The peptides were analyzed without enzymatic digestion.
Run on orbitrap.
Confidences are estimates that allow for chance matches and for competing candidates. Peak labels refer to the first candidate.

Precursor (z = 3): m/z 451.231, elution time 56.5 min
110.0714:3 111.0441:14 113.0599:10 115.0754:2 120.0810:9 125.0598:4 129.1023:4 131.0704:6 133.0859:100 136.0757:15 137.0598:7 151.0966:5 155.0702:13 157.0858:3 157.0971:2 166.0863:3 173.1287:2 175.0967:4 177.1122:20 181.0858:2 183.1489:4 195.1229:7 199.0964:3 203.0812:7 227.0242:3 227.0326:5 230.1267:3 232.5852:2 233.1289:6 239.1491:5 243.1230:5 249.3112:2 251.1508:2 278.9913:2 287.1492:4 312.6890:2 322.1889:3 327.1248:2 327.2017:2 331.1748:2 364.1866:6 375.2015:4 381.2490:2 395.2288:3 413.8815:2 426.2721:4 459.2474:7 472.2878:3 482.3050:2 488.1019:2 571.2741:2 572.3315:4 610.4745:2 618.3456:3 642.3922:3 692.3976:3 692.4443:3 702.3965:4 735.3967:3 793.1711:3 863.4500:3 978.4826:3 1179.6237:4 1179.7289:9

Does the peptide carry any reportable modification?
Negative.

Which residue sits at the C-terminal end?
Phenylalanine (F)

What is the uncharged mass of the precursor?
With 1.00728 as the proton mass, (m/z − 1.00728) × 3 = 1350.671 Da.

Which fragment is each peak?
166.0863 (y1+ +F); 322.1889 (y2+ +R); 459.2474 (y3+ +H); 230.1267 (y3++); 572.3315 (y4+ +L); 735.3967 (y5+ +Y); 863.4500 (y6+ +Q); 978.4826 (y7+ +D); 571.2741 (y8++ +Y); 183.1489 (a2+); 110.0714 (imm H); 120.0810 (imm F); 136.0757 (imm Y)

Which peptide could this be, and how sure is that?
LPYDQYLHRF, probability 99%

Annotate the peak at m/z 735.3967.
The signal at m/z 735.3967 corresponds to y5+, namely the last 5 residues (YLHRF), charge 1+.

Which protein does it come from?
Glucose-6-phosphate isomerase (GPI, P06744), residues 339 to 348.

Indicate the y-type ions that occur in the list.
y1, y2, y3, y4, y5, y6, y7 and y8.